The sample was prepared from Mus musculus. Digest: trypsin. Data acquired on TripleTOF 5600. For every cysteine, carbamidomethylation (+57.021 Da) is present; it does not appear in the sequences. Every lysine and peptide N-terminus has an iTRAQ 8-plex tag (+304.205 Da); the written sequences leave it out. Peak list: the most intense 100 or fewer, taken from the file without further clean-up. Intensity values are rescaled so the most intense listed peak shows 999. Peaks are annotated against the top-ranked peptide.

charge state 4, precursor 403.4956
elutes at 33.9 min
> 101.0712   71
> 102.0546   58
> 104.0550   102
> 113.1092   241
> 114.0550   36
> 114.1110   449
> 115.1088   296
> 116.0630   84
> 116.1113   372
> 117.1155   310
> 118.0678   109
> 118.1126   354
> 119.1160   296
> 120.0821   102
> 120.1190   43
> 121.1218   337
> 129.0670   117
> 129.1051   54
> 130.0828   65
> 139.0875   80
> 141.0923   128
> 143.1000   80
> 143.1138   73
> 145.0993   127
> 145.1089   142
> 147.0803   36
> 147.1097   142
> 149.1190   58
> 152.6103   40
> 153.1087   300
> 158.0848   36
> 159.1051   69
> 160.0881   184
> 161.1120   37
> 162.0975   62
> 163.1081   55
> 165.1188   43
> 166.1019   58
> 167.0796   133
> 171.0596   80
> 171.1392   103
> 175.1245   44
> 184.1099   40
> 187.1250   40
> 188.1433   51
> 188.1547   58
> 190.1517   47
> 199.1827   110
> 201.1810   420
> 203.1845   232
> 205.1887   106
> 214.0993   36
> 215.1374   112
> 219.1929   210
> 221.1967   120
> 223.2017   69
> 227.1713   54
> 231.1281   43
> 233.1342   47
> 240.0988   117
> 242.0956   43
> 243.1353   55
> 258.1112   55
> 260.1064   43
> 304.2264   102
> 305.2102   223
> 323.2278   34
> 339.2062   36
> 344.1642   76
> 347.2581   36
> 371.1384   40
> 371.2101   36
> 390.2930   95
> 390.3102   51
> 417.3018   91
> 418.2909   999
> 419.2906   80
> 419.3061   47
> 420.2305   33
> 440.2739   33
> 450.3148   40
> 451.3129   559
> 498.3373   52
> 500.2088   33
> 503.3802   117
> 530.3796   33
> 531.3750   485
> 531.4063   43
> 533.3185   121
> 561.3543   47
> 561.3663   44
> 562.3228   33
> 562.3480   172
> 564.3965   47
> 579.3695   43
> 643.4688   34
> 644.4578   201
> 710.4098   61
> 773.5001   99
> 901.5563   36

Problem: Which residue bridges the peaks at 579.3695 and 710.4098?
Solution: For a gap of 131.0403, the match is methionine (M), with residue mass 131.0405.

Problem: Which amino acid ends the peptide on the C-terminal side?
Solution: Lysine (K).

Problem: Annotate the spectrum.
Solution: 451.3129 y_1+ +K | 579.3695 y_2+ +Q | 710.4098 y_3+ +M | 418.2909 b_1+ +L | 531.3750 b_2+ +I | 644.4578 b_3+ +L | 773.5001 b_4+ +E | 901.5563 b_5+ +Q | 562.3480 y_2-NH3+ | 390.2930 a_1+ | 503.3802 a_2+ | 101.0712 imm. Q | 102.0546 imm. E | 305.2102 tag ion | 113.1092 reporter ion | 114.1110 reporter ion | 115.1088 reporter ion | 116.1113 reporter ion | 117.1155 reporter ion | 118.1126 reporter ion | 119.1160 reporter ion | 120.1190 reporter ion | 121.1218 reporter ion | 419.2906 b_1+ iso1

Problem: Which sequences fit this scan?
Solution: LILEQMQK
Assignment confidence: 99%